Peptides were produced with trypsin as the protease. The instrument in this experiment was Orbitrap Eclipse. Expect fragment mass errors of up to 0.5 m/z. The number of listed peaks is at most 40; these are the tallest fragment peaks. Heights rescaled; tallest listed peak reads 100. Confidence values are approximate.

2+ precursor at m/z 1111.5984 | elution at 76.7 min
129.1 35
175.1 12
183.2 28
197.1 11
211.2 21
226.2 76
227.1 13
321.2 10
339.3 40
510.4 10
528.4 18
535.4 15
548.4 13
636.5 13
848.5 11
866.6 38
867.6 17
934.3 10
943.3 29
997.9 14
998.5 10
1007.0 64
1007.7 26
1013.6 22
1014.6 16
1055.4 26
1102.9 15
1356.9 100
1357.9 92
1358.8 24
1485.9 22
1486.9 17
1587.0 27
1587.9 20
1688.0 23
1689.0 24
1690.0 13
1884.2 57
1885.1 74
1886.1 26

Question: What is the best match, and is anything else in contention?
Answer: LPKPVTTEPFVFSSGSPYIR, 99%

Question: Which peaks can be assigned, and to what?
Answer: 175.1: y1, 548.4: y4, 1013.6: y9, 1356.9: y12, 1485.9: y13, 1587.0: y14, 1688.0: y15, 1884.2: y17, 1007.0: y18++, 1055.4: y19++, 211.2: b2, 339.3: b3, 535.4: b5, 636.5: b6, 997.9: y18-H2O++, 183.2: a2, 848.5: y8-H2O or b8-H2O, 866.6: y8 or b8, 1102.9: parent-H2O++, 1014.6: y9 isotope, 1357.9: y12 isotope, 1486.9: y13 isotope, 1689.0: y15 isotope, 1885.1: y17 isotope

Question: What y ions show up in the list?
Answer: y1, y4, y9, y12, y13, y14, y15, y17, y18 and y19.

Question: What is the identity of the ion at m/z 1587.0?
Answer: The signal at m/z 1587.0 is annotated y14: the last 14 residues (TEPFVFSSGSPYIR), charge 1+.